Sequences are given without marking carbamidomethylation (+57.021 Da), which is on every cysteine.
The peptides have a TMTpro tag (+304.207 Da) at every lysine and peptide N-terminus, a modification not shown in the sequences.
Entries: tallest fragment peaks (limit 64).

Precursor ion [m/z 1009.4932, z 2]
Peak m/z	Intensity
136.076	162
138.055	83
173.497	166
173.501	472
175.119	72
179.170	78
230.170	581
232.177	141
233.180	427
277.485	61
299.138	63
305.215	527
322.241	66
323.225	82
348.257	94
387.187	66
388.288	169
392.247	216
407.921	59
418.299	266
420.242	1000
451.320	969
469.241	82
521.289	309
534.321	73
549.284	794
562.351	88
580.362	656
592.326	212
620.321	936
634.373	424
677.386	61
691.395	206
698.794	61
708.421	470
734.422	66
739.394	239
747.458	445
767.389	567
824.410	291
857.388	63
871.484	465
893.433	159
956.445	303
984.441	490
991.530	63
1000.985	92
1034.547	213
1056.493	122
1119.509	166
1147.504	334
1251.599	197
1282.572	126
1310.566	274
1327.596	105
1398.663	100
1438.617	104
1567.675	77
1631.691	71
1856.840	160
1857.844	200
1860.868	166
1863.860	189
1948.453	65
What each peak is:
immonium Y: 136.076
cleaved tag: 305.215
a1: 392.247
b1: 420.242
y1: 451.320
a2: 521.289
b2: 549.284
y2-H2O: 562.351
y2: 580.362
a3: 592.326
b3: 620.321
y3-NH3: 691.395
y3: 708.421
a4: 739.394
b4: 767.389
b5: 824.410
y4: 871.484
a6: 956.445
b6: 984.441
prec-NH3++: 1000.985
y5: 1034.547
a7: 1119.509
b7: 1147.504
y7: 1251.599
a8: 1282.572
b8: 1310.566
y8: 1398.663
b9: 1438.617
b10: 1567.675
Top hit: DEAFGCYYQEK, confident
PTMs: only the fixed ones | Elemental formula: C78[13C]14H134N16[15N]4O28S | Monoisotopic mass: 2016.9748 Da | Error: -1.5 ppm | Intensity explained: 66% | Bonds covered: 10 of 10 | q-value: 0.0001 | Measured neutral mass: 2016.972 Da

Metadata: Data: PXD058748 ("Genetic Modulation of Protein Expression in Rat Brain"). Derived from Rattus norvegicus. Sample details: material: whole brain. Proteins were subjected to digestion with trypsin. MS instrument: Orbitrap Fusion | fragmentation: HCD.